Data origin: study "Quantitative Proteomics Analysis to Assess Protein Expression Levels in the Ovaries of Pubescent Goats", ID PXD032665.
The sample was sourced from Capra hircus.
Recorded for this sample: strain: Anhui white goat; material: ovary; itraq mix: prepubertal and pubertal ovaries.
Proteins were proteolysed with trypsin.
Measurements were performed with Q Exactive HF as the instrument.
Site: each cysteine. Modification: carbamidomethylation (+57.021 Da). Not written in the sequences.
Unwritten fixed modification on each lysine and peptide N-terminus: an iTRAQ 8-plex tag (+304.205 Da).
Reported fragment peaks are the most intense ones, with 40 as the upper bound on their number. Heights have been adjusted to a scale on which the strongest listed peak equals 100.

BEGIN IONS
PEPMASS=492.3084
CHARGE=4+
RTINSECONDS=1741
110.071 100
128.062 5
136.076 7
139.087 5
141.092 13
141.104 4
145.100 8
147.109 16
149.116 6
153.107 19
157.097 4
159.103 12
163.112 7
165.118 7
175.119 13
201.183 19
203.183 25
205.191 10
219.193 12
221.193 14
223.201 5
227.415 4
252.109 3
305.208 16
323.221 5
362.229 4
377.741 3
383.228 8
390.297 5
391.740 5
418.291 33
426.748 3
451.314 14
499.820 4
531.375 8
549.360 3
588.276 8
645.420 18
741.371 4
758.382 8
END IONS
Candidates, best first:
1. IINHSVDKK (about even)
2. ILNHSVDKK (about even)
Measured neutral mass: 1965.204 Da
Peak assignments for the leading candidate:
ion	m/z
H immonium	110.071
intact tag	305.208
b4-NH3++	383.228
a1+	390.297
b4++	391.740
b1+	418.291
b5-NH3++	426.748
y1+	451.314
y3++	499.820
b2+	531.375
y4++	549.360
b3+	645.420